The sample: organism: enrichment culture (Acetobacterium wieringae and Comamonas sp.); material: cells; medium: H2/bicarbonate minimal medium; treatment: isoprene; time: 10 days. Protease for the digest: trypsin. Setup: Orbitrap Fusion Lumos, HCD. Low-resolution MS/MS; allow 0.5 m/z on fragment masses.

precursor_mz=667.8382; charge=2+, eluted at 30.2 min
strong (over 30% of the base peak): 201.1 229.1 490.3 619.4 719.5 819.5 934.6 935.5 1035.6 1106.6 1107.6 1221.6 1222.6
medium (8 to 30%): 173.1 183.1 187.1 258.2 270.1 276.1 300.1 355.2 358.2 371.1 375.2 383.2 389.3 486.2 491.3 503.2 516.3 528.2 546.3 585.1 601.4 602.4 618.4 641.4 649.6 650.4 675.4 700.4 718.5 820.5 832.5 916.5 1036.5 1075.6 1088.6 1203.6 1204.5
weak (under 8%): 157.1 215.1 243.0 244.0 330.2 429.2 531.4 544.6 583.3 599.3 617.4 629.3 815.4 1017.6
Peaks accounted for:
b2+	229.1
y10+	1106.6
y8+	934.6
y11+	1221.6
y9+	1035.6
y7+	819.5
y5+	619.4
a2+	201.1
y11+ isotope	1222.6
y10+ isotope	1107.6
y8+ isotope	935.5
y4+	490.3
y9+ isotope	1036.5
y6+	718.5
b3+	300.1
y3+	389.3
y11-H2O+	1203.6
y7+ isotope	820.5
y5-NH3+ or y11-H2O++	602.4
y6-H2O+	700.4
y2-H2O+	258.2
y8-H2O+	916.5
y2+	276.1
y4+ isotope	491.3
b4-H2O+	383.2
y5-H2O+	601.4
y11-H2O+ isotope	1204.5
b5+	516.3
y10-H2O+	1088.6
b6-H2O+	599.3
b6+	617.4
y9-H2O+	1017.6
Best candidate: IDATDTVETIEK
Confidence: 99%
Molecular formula: C56H95N13O24 | Calculated mass: 1333.6613 Da | Precursor mass error: +0.4 ppm | Intensity explained: 72% | Backbone bonds with an ion: 10 of 11 | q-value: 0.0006 | Order not shown by the fragments: E11-K12